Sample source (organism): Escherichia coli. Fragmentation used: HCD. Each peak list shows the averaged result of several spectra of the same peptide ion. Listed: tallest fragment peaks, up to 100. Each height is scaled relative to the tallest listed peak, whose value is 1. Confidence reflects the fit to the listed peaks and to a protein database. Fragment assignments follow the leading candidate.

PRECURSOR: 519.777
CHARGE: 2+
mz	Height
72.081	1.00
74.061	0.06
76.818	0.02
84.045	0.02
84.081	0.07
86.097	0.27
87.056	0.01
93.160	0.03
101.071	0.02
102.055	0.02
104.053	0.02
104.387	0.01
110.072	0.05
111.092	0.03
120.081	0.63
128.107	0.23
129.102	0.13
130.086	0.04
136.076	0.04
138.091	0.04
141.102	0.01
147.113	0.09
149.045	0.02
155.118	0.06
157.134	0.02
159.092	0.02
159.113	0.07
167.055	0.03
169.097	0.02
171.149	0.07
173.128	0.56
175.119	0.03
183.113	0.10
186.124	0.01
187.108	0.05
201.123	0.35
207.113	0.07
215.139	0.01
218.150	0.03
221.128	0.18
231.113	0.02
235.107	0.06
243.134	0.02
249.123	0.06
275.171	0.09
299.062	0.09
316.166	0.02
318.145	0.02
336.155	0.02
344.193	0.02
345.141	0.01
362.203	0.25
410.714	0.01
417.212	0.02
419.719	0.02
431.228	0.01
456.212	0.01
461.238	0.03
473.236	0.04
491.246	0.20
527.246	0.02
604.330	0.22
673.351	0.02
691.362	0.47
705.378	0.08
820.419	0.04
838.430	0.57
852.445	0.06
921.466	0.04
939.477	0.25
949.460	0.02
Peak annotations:
- immonium V, 72.081
- immonium T, 74.061
- immonium E-H2O, 84.045
- immonium K-NH3, 84.081
- immonium L/I, 86.097
- immonium E, 102.055
- immonium F, 120.081
- y1-H2O, 129.102
- y1-NH3, 130.086
- y1, 147.113
- a2, 173.128
- b2-H2O, 183.113
- b2, 201.123
- int(FS-CO), 207.113
- int(IE-CO), 215.139
- y2, 218.150
- int(TF-CO), 221.128
- int(TF-H2O), 231.113
- int(FS), 235.107
- int(IE), 243.134
- int(TF), 249.123
- y3, 275.171
- int(TFS-H2O), 318.145
- int(TFS), 336.155
- y4-H2O, 344.193
- int(ESGA), 345.141
- y4, 362.203
- y8-H2O++, 410.714
- b4-H2O, 417.212
- y8++, 419.719
- y9-H2O++, 461.238
- y5-H2O, 473.236
- y5, 491.246
- y6, 604.330
- y7-H2O, 673.351
- y7, 691.362
- y8-H2O, 820.419
- y8, 838.430
- y9-H2O, 921.466
- y9, 939.477
Proposed peptides:
1. VTFSIESGAK, probability 0.99
PTMs: none
Molecular formula: C46H75N11O16
Share of listed intensity explained: 83%
Bond coverage: 9 of 9
Taxon: Escherichia coli
Order not fixed by the main ion series: none